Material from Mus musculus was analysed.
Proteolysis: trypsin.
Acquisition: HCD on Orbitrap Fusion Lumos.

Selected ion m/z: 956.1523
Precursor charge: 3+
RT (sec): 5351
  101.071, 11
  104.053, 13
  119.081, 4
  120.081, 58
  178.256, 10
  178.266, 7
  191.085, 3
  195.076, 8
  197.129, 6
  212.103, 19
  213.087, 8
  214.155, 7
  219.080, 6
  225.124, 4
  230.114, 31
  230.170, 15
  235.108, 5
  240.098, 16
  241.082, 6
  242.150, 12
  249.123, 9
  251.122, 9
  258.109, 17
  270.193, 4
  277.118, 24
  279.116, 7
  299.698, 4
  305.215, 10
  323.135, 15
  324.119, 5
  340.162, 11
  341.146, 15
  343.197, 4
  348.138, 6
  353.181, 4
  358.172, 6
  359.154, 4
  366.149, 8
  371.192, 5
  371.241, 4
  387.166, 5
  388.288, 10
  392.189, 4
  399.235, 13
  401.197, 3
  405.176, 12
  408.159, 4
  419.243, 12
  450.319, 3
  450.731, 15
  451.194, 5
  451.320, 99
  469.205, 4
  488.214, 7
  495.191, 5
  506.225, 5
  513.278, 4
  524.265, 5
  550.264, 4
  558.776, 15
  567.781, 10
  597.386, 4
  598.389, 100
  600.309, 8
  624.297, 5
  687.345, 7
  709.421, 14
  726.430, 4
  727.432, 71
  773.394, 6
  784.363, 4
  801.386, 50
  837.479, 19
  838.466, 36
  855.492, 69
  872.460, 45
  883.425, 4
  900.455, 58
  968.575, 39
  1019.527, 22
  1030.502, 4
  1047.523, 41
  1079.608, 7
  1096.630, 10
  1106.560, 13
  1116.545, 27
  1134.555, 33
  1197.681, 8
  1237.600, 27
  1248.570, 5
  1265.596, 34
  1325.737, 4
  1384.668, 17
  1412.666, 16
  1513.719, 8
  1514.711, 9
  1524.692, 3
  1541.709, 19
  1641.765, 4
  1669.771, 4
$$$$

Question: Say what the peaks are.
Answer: 101.071: Q immonium, 104.053: M immonium, 120.081: F immonium, 191.085: int(SM-CO), 212.103: int(QT-H2O), 214.155: int(QI-CO), 219.080: int(SM), 230.114: int(QT), 235.108: int(FS), 240.098: int(EQ-H2O), 242.150: int(QI), 249.123: int(FE-CO), 251.122: int(MF-CO), 258.109: int(EQ), 270.193: b2, 277.118: int(FE), 279.116: int(MF), 299.698: y2 2+, 305.215: tag ion, 340.162: int(QTQ-H2O), 341.146: int(EQT-H2O), 343.197: int(TQI), 348.138: int(FSM-H2O), 353.181: int(IQE-H2O), 358.172: int(QTQ), 359.154: int(EQT), 366.149: int(FSM), 371.192: int(IQE), 371.241: a3, 387.166: int(FEQ-H2O), 392.189: b8-H2O 2+, 399.235: b3, 401.197: b8 2+, 405.176: int(FEQ), 408.159: int(MFE), 419.243: y4-H2O 2+, 450.731: b9 2+, 451.320: y1, 495.191: int(SMFE), 506.225: int(FEQT), 513.278: b5, 524.265: b10 2+, 558.776: b11-H2O 2+, 567.781: b11 2+, 598.389: y2, 600.309: b6, 624.297: b12-H2O 2+, 687.345: b7, 709.421: y3-H2O, 727.432: y3, 773.394: a8, 784.363: b8-NH3, 801.386: b8, 837.479: y4-H2O, 838.466: y4-NH3, 855.492: y4, 872.460: a9, 883.425: b9-NH3, 900.455: b9, 968.575: y5, 1019.527: a10, 1030.502: b10-NH3, 1047.523: b10, 1079.608: y6-NH3, 1096.630: y6, 1106.560: a11, 1116.545: b11-H2O, 1134.555: b11, 1197.681: y7, 1237.600: a12, 1248.570: b12-NH3, 1265.596: b12, 1325.737: y8, 1384.668: a13, 1412.666: b13, 1513.719: a14, 1514.711: a14 isotope, 1524.692: b14-NH3, 1541.709: b14, 1641.765: a15, 1669.771: b15

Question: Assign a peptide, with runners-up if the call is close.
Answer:
* RIEGGSSNVFSMFEQTQIQEFK[+304.2071] | 99%

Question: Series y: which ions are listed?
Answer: y1, y2, y3, y4, y5, y6, y7 and y8.

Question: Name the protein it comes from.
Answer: Myosin regulatory light chain 2, ventricular/cardiac muscle isoform (Myl2, P51667), residues 9 to 30 (shared; other genes: 1).